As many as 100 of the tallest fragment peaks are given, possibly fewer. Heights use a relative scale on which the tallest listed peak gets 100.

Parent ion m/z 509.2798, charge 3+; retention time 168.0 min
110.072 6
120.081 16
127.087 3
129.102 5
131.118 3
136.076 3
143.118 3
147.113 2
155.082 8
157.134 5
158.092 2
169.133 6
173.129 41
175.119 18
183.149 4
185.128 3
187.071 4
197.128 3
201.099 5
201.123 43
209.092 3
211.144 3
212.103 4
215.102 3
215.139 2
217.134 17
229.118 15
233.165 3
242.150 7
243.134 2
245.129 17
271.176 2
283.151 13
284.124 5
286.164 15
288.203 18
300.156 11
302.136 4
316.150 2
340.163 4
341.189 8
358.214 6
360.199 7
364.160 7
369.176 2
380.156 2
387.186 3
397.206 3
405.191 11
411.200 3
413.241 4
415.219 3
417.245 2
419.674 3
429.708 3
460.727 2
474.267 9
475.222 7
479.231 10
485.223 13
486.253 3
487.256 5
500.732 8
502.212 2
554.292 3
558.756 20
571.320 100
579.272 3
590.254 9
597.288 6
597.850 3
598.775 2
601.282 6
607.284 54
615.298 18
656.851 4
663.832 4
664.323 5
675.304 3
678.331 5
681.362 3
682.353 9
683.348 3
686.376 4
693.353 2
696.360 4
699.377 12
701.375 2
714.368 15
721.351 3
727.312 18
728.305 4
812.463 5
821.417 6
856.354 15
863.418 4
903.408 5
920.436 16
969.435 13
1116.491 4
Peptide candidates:
* VE[+14.0157]GLSDVLQPGEIR, 75%
* VEGLSD[+14.0157]VLQPGEIR, 5%
Positional isomers that this scan does not fully resolve.
Peak assignments for the leading candidate: 158.09 [y1-NH3], 175.12 [y1], 215.14 [a2], 243.13 [b2], 271.18 [y2-NH3], 284.12 [int(PGE)], 286.16 [y5++], 288.20 [y2], 300.16 [b3], 302.14 [int(SDV)], 316.15 [int(LSD)], 341.19 [y6-H2O++], 397.21 [int(PGEI)], 413.24 [b4], 415.22 [int(LSDV)], 417.25 [y3], 474.27 [y4], 554.29 [y5-NH3], 571.32 [y5], 597.29 [b6-H2O], 615.30 [b6], 681.36 [y6-H2O], 682.35 [y6-NH3], 686.38 [a7], 696.36 [b7-H2O], 699.38 [y6], 714.37 [b7], 812.46 [y7]

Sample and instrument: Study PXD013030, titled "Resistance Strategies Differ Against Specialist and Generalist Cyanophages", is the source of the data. Sample conditions: organism: Synechococcus; treatment: cyanophage infection. Protease: trypsin. Spectra were recorded on Q Exactive using HCD fragmentation.